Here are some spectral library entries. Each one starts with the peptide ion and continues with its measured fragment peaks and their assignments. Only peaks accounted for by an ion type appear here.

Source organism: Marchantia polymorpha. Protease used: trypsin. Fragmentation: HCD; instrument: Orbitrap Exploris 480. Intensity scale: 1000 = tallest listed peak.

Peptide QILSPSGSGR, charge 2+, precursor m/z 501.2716
157.097 : 55 (int(SP-CO))
158.092 : 26 (y_1-NH3)
173.128 : 66 (int(LS-CO))
175.119 : 48 (y_1)
183.113 : 98 (int(LS-H2O))
185.092 : 63 (int(SP))
201.123 : 126 (int(LS))
214.155 : 590 (a_2)
224.139 : 231 (b_2-H2O)
225.123 : 29 (b_2-NH3)
232.141 : 24 (y_2)
242.150 : 201 (b_2)
280.643 : 245 (y_6 2+)
315.155 : 20 (y_7-H2O 2+)
324.159 : 65 (y_7 2+)
337.224 : 89 (b_3-H2O)
338.207 : 44 (b_3-NH3)
355.233 : 52 (b_3)
371.694 : 31 (y_8-H2O 2+)
376.193 : 58 (y_4)
424.256 : 28 (b_4-H2O)
425.239 : 25 (b_4-NH3)
445.215 : 17 (y_5-H2O)
463.225 : 193 (y_5)
492.268 : 159 (prec-H2O 2+)
542.272 : 29 (y_6-H2O)
543.250 : 84 (y_6-NH3)
560.278 : 881 (y_6)
629.296 : 37 (y_7-H2O)
630.286 : 38 (y_7-NH3)
647.310 : 663 (y_7)
742.383 : 48 (y_8-H2O)
743.370 : 22 (y_8-NH3)
760.394 : 1000 (y_8)
873.474 : 36 (y_9)
Estimated confidence: secure

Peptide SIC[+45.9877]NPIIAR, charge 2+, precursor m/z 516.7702
158.092 : 20 (y_1-NH3)
173.128 : 1000 (a_2)
175.119 : 162 (y_1)
183.112 : 36 (b_2-H2O)
183.149 : 48 (int(PI-CO))
199.181 : 18 (int(II-CO))
201.123 : 289 (b_2)
211.144 : 46 (int(PI))
227.175 : 17 (int(II))
236.052 : 27 (int(C[+45.9877]N-CO))
246.156 : 44 (y_2)
264.047 : 53 (int(C[+45.9877]N))
285.192 : 115 (y_5 2+)
325.186 : 99 (int(NPI))
342.213 : 31 (y_6 2+)
359.239 : 67 (y_3)
361.099 : 34 (int(C[+45.9877]NP))
472.324 : 58 (y_4)
474.181 : 33 (int(IC[+45.9877]NP))
552.348 : 27 (y_5-NH3)
569.375 : 520 (y_5)
683.418 : 181 (y_6)
815.391 : 25 (y_7-NH3)
832.415 : 708 (y_7)
Estimated confidence: secure

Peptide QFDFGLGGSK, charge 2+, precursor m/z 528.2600
120.081 : 1000 (immonium F)
129.102 : 222 (y_1-H2O)
130.086 : 110 (y_1-NH3)
143.118 : 23 (int(GL-CO))
147.113 : 219 (y_1)
171.113 : 35 (int(GL))
216.134 : 61 (y_2-H2O)
228.134 : 27 (int(GLG))
234.145 : 186 (y_2)
235.107 : 175 (int(FD-CO))
248.139 : 141 (a_2)
258.124 : 88 (b_2-H2O)
259.107 : 145 (b_2-NH3)
263.103 : 55 (int(FD))
273.156 : 22 (y_3-H2O)
276.135 : 33 (b_2)
285.155 : 22 (int(GLGG))
291.166 : 136 (y_3)
320.124 : 72 (int(DFG))
330.177 : 26 (y_4-H2O)
348.187 : 431 (y_4)
373.150 : 97 (b_3-H2O)
374.133 : 109 (b_3-NH3)
461.271 : 124 (y_5)
500.282 : 24 (y_6-H2O)
518.293 : 650 (y_6)
519.255 : 359 (prec-H2O 2+)
520.218 : 23 (b_4-H2O)
521.204 : 37 (b_4-NH3)
577.240 : 110 (b_5-H2O)
665.361 : 283 (y_7)
690.329 : 24 (b_6-H2O)
747.349 : 27 (b_7-H2O)
762.378 : 50 (y_8-H2O)
780.387 : 377 (y_8)
804.368 : 54 (b_8-H2O)
891.403 : 25 (b_9-H2O)
909.438 : 29 (y_9-H2O)
927.455 : 58 (y_9)
Estimated confidence: secure

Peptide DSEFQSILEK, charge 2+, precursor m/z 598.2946
120.081 : 1000 (immonium F)
129.102 : 351 (y_1-H2O)
130.086 : 268 (y_1-NH3)
147.113 : 476 (y_1)
173.128 : 93 (int(SI-CO))
175.071 : 693 (a_2)
185.055 : 464 (b_2-H2O)
189.087 : 170 (int(SE-CO))
198.087 : 66 (int(QS-H2O))
199.071 : 332 (int(SE-H2O))
201.123 : 176 (int(SI))
203.066 : 406 (b_2)
215.139 : 142 (int(LE-CO))
216.098 : 96 (int(QS))
217.082 : 182 (int(SE))
243.134 : 171 (int(LE))
249.123 : 182 (int(EF-CO))
258.145 : 236 (y_2-H2O)
259.107 : 134 (int(EF-H2O))
276.134 : 219 (int(FQ))
276.155 : 386 (y_2)
277.118 : 137 (int(EF))
311.171 : 99 (int(QSI-H2O))
314.098 : 678 (b_3-H2O)
314.207 : 89 (int(SIL))
329.182 : 86 (int(QSI))
332.108 : 342 (b_3)
345.155 : 130 (int(FQS-H2O))
363.167 : 94 (int(FQS))
389.239 : 535 (y_3)
476.249 : 59 (int(FQSI))
502.323 : 230 (y_4)
589.355 : 641 (y_5)
699.406 : 166 (y_6-H2O)
700.387 : 367 (y_6-NH3)
717.413 : 437 (y_6)
864.481 : 788 (y_7)
975.514 : 61 (y_8-H2O)
993.519 : 200 (y_8)
Estimated confidence: secure